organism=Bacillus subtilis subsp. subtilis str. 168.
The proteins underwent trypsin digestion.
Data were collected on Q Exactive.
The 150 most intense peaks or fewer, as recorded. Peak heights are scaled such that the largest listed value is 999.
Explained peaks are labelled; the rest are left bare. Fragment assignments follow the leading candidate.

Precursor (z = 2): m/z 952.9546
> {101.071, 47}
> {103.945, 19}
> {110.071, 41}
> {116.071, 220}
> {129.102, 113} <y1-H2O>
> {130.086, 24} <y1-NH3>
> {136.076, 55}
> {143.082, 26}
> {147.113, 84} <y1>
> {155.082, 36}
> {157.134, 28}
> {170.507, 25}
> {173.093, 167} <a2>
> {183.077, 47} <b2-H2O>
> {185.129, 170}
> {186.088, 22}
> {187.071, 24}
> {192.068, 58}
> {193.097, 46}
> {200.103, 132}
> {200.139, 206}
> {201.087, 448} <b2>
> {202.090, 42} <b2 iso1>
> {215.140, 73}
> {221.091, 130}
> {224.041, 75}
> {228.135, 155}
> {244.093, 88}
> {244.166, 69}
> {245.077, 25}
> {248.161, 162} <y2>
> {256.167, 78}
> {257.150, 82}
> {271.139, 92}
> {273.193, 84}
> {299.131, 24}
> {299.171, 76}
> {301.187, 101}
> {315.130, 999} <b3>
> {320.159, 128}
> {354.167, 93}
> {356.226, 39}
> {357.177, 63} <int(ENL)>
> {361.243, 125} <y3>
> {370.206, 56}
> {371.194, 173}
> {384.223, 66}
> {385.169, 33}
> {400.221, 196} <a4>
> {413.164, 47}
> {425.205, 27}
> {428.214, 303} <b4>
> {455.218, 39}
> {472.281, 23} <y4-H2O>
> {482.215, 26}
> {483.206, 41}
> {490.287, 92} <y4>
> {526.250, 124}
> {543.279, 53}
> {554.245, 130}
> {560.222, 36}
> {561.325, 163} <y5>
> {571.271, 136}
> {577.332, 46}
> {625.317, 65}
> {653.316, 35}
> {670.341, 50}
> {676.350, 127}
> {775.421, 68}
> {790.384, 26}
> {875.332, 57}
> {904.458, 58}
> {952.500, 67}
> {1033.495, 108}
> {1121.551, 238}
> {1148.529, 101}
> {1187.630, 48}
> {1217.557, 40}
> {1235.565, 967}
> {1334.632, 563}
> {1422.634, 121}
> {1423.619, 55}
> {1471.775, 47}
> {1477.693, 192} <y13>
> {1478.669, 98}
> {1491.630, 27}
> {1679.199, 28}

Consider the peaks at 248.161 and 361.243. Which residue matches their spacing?
The match is leucine or isoleucine (L/I): gap 113.082, residue mass 113.084.

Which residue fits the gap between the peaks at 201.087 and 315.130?
The gap is 114.043, which matches asparagine (N), residue mass 114.043.

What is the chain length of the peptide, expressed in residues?
Its length is 17 residues.

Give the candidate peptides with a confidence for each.
AENLEVSDEEVEAELTK - 0.99

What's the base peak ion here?
m/z 315.130 is identified as b3, representing the first 3 residues (AEN), charge 1+.